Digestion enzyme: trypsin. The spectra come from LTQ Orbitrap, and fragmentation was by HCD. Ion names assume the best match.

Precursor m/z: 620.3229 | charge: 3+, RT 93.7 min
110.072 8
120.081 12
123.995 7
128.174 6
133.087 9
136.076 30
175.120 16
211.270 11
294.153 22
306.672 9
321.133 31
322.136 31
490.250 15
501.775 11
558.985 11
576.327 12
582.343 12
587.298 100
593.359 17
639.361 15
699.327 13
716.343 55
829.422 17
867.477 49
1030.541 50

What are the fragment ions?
{"y1": 175.120, "y3": 490.250, "y4": 587.298, "y4^2": 294.153, "y5": 716.343, "y6": 829.422, "b5": 582.343, "b6": 639.361, "b8": 867.477, "b9": 1030.541, "imm H": 110.072, "imm F": 120.081, "imm Y": 136.076}

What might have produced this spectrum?
1) IFAHLGLDYIEPWER: 99%

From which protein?
DNA nucleotidylexotransferase (DNTT, P04053), residues 493 to 507.

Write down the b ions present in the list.
b5, b6, b8 and b9.

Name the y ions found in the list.
y1, y3, y4, y5 and y6.